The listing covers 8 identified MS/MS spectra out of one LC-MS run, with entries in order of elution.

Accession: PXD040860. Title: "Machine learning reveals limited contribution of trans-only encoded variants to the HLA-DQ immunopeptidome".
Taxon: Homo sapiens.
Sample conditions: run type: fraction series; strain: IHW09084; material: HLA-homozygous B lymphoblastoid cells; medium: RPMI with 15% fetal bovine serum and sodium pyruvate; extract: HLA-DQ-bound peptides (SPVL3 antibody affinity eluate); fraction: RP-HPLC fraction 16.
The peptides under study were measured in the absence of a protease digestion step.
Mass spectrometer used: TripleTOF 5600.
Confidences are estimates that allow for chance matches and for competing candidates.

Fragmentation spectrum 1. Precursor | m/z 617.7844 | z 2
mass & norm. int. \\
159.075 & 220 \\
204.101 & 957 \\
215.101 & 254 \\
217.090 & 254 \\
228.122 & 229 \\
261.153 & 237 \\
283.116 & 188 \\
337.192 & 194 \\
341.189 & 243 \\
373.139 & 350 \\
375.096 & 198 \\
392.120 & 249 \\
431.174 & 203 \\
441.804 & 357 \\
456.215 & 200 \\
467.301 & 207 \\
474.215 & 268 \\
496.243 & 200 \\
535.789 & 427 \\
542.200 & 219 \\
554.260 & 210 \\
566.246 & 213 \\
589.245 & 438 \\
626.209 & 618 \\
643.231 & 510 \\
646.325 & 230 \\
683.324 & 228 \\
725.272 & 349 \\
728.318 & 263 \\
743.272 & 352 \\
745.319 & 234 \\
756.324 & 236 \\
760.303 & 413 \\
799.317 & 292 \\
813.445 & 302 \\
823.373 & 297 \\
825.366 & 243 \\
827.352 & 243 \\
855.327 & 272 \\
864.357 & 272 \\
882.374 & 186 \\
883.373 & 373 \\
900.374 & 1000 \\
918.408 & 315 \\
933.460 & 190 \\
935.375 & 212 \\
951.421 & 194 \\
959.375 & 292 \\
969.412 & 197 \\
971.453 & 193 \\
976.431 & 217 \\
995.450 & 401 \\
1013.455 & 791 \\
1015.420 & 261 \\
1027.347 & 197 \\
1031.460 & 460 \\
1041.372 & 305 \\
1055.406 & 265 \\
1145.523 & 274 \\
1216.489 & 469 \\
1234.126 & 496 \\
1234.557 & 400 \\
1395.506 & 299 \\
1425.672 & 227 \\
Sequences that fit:
1. SAVDTDGNGTINA (90%)
Share of listed intensity explained: 32%; Source protein: Calmodulin-like protein 5 (CALML5, Q9NZT1); Taxon: Homo sapiens; Order not shown by the fragments: S1-A2, V3-T5, G7-N8, G9-I11
Peak identities: 159.08 b_2 | 204.10 y_2 | 431.17 int VDTD | 456.22 b_5-H2O | 474.22 b_5 | 589.25 b_6 | 646.33 y_7 | 743.27 b_8-NH3 | 760.30 b_8 | 799.32 b_9-H2O | 900.37 b_10-H2O | 1013.46 b_11-H2O | 1031.46 b_11 | 1145.52 b_12 | 1234.56 parent

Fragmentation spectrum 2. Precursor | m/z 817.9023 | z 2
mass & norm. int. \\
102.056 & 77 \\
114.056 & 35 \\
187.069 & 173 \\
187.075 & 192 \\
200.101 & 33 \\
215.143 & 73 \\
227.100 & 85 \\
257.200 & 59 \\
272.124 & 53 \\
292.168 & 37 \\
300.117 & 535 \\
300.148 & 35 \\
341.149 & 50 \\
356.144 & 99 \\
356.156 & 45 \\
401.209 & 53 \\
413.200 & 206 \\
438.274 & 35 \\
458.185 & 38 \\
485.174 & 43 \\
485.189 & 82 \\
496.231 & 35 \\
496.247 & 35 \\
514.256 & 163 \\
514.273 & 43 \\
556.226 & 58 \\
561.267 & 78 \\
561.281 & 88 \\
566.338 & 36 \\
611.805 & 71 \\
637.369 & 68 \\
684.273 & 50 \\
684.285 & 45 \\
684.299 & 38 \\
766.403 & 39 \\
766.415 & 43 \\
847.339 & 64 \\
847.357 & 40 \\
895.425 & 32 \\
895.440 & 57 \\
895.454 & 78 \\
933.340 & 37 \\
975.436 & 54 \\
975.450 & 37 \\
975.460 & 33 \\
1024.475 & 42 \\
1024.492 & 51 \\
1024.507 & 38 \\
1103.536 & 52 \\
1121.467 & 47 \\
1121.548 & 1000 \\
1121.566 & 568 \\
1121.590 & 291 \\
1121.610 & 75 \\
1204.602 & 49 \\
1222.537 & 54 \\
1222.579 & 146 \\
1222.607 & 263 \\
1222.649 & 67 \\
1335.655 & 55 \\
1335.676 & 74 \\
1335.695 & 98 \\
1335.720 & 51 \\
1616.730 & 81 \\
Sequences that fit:
1. (ac)-AGELTPEEEAQYKK (99%)
Share of listed intensity explained: 51%; Source protein: Calmodulin-like protein 5 (CALML5, Q9NZT1); Taxon: Homo sapiens; Order not shown by the fragments: G2-E3, Y12-K14
Peak identities: 102.06 immonium E | 114.06 b_1 | 257.20 y_2-H2O | 272.12 a_3 | 292.17 int YK | 300.12 b_3 | 413.20 b_4 | 438.27 y_3 | 485.19 int PEEE | 496.25 b_5-H2O | 514.26 b_5 | 556.23 int PEEEA | 561.28 y_9 2+ | 566.34 y_4 | 611.81 y_10 2+ | 637.37 y_5 | 684.29 int PEEEAQ | 766.42 y_6 | 895.45 y_7 | 1024.49 y_8 | 1103.54 y_9-H2O | 1121.55 y_9 | 1204.60 y_10-H2O | 1222.61 y_10 | 1335.68 y_11

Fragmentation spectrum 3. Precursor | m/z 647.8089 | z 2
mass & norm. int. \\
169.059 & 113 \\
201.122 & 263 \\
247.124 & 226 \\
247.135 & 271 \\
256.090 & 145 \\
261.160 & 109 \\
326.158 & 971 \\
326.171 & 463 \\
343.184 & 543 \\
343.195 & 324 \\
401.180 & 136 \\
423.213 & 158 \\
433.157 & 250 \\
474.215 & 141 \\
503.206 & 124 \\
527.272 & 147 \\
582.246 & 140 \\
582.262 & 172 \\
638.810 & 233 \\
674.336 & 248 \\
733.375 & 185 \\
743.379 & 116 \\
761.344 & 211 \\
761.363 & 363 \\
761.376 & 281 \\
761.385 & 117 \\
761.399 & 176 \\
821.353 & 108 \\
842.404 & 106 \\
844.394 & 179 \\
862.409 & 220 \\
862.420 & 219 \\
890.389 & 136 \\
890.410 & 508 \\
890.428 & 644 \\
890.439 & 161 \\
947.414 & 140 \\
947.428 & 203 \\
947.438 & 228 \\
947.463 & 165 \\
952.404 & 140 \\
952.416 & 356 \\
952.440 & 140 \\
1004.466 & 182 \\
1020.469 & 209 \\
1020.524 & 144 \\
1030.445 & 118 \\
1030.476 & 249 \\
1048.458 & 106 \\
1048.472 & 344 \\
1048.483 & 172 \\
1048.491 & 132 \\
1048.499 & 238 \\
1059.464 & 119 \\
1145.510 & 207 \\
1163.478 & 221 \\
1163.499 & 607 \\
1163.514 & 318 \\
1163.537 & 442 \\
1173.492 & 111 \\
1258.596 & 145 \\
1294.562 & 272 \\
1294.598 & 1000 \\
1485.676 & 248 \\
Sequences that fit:
1. WRPSFSEGTDL (98%)
Share of listed intensity explained: 41%; Source protein: Alpha-2-macroglobulin-like protein 1 (A2ML1, A8K2U0); Taxon: Homo sapiens; Order not shown by the fragments: W1-R2, P3-S4
Peak identities: 247.12 y_2 | 326.16 b_2-NH3 | 343.18 b_2 | 423.21 b_3-NH3 | 474.22 b_8 2+ | 527.27 b_4 | 582.26 b_10 2+ | 638.81 parent-H2O 2+ | 674.34 b_5 | 733.38 a_6 | 761.38 b_6 | 862.42 a_7 | 890.41 b_7 | 947.44 b_8 | 952.42 y_9 | 1030.48 b_9-H2O | 1048.48 b_9 | 1145.51 b_10-H2O | 1163.51 b_10 | 1294.60 parent

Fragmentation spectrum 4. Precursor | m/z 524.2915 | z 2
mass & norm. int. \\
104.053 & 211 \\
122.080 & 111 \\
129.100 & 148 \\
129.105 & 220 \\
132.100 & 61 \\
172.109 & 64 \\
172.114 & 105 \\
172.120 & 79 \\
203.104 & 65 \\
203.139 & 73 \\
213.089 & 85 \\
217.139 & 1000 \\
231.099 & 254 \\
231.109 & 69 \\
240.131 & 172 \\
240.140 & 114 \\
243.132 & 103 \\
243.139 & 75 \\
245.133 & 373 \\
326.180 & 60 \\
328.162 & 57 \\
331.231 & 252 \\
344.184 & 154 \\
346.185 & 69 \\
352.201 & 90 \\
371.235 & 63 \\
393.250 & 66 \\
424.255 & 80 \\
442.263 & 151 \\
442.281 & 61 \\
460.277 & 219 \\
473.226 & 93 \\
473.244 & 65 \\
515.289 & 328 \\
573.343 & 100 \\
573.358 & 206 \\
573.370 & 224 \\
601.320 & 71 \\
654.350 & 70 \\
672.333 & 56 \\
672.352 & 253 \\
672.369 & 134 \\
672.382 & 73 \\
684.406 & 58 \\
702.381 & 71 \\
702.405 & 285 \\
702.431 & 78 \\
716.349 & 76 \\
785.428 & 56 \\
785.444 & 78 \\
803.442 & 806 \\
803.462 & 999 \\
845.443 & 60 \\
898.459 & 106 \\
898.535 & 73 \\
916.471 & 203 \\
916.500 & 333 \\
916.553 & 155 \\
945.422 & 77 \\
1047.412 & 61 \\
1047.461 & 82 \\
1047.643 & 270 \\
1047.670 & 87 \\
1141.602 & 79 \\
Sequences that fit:
1. MLTELEKAL (99%)
Share of listed intensity explained: 53%; Source protein: Protein S100-A8 (S100A8, P05109); Taxon: Homo sapiens; Order not shown by the fragments: none
Peak identities: 104.05 immonium M | 132.10 y_1 | 203.10 int TE-CO | 203.14 y_2 | 213.09 int TE-H2O | 217.14 a_2 | 231.10 int TE | 243.13 int EL | 245.13 b_2 | 331.23 y_3 | 344.18 int LTE | 346.19 b_3 | 442.26 y_4-H2O | 460.28 y_4 | 473.23 int TELE | 515.29 parent-H2O 2+ | 573.36 y_5 | 684.41 y_6-H2O | 702.41 y_6 | 785.44 y_7-H2O | 803.44 y_7 | 845.44 b_7 | 898.46 b_8-H2O | 898.54 y_8-H2O | 916.47 b_8 | 916.55 y_8

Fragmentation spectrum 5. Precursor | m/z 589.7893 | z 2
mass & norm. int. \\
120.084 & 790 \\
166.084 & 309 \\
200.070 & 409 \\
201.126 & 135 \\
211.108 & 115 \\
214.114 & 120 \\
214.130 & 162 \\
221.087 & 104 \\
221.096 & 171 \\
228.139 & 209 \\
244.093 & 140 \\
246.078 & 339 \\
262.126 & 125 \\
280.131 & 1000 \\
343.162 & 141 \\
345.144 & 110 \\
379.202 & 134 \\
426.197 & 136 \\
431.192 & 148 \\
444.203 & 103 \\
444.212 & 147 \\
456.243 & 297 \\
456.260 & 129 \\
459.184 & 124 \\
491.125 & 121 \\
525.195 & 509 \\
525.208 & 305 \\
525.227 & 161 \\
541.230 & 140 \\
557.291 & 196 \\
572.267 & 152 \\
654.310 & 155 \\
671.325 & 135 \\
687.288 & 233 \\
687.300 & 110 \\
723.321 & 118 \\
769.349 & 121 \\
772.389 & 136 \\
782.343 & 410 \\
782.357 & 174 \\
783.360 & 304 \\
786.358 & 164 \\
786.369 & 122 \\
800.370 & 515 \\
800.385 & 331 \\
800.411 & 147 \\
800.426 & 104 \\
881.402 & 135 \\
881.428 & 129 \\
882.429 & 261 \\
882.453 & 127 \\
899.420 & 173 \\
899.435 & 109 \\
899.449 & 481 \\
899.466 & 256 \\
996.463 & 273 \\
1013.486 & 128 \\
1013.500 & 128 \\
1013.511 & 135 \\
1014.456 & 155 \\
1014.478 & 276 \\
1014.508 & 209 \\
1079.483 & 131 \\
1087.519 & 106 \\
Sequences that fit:
1. LDINTDGAVNF (85%)
2. something unlisted (15%)
Share of listed intensity explained: 35%; Source protein: Protein S100-A8 (S100A8, P05109); Taxon: Homo sapiens; Order not shown by the fragments: L1-N4, D6-A8
Peak identities: 166.08 y_1 | 201.13 a_2 | 211.11 b_2-H2O | 244.09 int DGA | 280.13 y_2 | 343.16 int DIN | 379.20 y_3 | 456.24 b_4 | 557.29 b_5 | 654.31 b_6-H2O | 723.32 y_7 | 782.36 b_8-H2O | 783.36 b_8-NH3 | 800.39 b_8 | 881.43 b_9-H2O | 882.43 b_9-NH3 | 899.45 b_9 | 996.46 b_10-NH3 | 1013.49 b_10

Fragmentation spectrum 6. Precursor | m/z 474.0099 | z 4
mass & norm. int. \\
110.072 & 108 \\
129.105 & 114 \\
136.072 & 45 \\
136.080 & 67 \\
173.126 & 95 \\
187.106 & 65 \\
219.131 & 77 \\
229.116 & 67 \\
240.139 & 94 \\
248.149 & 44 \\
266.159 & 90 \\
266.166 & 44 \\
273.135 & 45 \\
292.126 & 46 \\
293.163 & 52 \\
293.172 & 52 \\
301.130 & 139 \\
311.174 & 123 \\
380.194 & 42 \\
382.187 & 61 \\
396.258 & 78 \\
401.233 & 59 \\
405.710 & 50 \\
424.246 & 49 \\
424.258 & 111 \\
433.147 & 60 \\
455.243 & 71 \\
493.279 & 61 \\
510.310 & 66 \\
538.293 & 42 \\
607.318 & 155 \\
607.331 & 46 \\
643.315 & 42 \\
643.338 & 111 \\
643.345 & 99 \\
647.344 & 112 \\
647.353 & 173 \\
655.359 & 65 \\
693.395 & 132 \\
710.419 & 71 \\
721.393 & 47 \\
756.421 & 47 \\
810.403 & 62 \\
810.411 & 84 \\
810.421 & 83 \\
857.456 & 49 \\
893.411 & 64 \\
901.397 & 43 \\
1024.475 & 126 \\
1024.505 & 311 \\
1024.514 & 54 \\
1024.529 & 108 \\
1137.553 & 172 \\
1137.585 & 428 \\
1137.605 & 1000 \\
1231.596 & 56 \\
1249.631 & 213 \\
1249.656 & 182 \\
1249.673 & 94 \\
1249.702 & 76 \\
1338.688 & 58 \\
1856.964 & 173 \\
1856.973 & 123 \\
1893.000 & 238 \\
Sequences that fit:
1. EKALNSIIDVYHKYSL (90%)
Share of listed intensity explained: 24%; Source protein: Protein S100-A8 (S100A8, P05109); Taxon: Homo sapiens; Order not shown by the fragments: E1-S6, H12-Y14, S15-L16
Peak identities: 110.07 immonium H | 219.13 y_2 | 311.17 b_3-H2O | 405.71 y_6 2+ | 424.26 b_4-H2O | 455.24 y_7 2+ | 538.29 b_5-H2O | 643.34 b_6 | 647.35 y_5 | 756.42 b_7 | 810.41 y_6 | 1024.51 y_8 | 1137.59 y_9 | 1893.00 parent

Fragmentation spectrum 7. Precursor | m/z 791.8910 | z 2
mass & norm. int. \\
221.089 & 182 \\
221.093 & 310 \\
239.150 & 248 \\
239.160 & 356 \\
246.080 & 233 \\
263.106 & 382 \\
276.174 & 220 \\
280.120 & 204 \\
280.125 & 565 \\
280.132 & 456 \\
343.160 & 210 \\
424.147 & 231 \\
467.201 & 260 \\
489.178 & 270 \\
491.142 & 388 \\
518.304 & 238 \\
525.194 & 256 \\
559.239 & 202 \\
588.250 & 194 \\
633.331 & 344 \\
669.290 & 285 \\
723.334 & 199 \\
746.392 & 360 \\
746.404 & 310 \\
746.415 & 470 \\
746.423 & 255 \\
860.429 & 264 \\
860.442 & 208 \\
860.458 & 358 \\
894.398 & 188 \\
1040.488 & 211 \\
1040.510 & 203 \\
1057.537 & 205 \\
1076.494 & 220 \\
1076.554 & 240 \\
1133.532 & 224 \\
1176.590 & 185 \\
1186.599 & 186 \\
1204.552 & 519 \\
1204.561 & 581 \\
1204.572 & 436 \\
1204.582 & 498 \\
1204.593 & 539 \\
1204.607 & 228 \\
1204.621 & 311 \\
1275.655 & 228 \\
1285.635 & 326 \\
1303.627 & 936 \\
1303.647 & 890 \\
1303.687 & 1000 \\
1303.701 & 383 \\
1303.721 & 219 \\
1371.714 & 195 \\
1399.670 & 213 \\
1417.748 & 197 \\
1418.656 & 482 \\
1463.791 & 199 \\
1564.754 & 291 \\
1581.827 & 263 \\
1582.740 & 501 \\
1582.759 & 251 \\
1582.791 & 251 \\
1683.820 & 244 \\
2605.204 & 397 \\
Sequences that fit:
1. FKELDINTDGAVNF (99%)
Share of listed intensity explained: 29%; Source protein: Protein S100-A8 (S100A8, P05109); Taxon: Homo sapiens; Order not shown by the fragments: F1-K2, E3-L4, T8-D9, N13-F14
Peak identities: 263.11 y_2-NH3 | 276.17 b_2 | 280.13 y_2 | 518.30 b_4 | 633.33 b_5 | 723.33 y_7 | 746.40 b_6 | 860.46 b_7 | 1076.55 b_9 | 1133.53 b_10 | 1176.59 a_11 | 1186.60 b_11-H2O | 1204.58 b_11 | 1285.64 b_12-H2O | 1303.65 b_12 | 1399.67 b_13-H2O | 1418.66 y_13-NH3 | 1582.79 parent

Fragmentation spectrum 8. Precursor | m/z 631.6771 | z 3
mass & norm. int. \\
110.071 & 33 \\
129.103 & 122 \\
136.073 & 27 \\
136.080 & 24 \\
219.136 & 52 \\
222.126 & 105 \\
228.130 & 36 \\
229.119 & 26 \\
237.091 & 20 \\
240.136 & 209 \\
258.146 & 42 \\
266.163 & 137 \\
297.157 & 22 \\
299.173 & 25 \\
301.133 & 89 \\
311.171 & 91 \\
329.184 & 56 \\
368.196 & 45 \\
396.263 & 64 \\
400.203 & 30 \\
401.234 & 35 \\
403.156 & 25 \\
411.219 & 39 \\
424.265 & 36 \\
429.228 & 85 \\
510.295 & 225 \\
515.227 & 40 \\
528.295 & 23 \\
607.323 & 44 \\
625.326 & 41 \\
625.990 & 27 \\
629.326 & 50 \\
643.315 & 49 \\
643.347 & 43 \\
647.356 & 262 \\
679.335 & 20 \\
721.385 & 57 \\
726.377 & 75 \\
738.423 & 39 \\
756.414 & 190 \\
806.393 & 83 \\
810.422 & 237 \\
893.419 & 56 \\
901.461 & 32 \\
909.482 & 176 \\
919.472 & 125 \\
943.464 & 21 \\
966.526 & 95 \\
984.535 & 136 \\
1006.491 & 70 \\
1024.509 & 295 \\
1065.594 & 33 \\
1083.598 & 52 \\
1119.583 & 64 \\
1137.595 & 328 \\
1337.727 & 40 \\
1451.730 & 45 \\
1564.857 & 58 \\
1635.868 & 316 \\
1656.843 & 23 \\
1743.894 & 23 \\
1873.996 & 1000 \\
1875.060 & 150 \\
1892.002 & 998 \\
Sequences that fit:
1. EKALNSIIDVYHKYSL (99%)
Share of listed intensity explained: 54%; Source protein: Protein S100-A8 (S100A8, P05109); Taxon: Homo sapiens; Order not shown by the fragments: E1-K2, K13-Y14, S15-L16
Peak identities: 110.07 immonium H | 136.07 immonium Y | 219.14 y_2 | 229.12 int ID | 240.14 b_2-H2O | 258.15 b_2 | 266.16 int HK | 299.17 int ALN | 301.13 int YH | 311.17 b_3-H2O | 329.18 b_3 | 429.23 int YHK | 510.30 y_4 | 515.23 int DVYH | 528.30 int VYHK | 625.33 b_6-H2O | 625.99 parent-NH3 3+ | 643.35 b_6 | 647.36 y_5 | 726.38 y_12 2+ | 738.42 b_7-H2O | 756.41 b_7 | 810.42 y_6 | 909.48 y_7 | 966.53 b_9-H2O | 984.54 b_9 | 1006.49 y_8-H2O | 1024.51 y_8 | 1065.59 b_10-H2O | 1083.60 b_10 | 1119.58 y_9-H2O | 1137.60 y_9 | 1337.73 y_11 | 1451.73 y_12 | 1564.86 y_13 | 1635.87 y_14 | 1656.84 b_14-H2O | 1743.89 b_15-H2O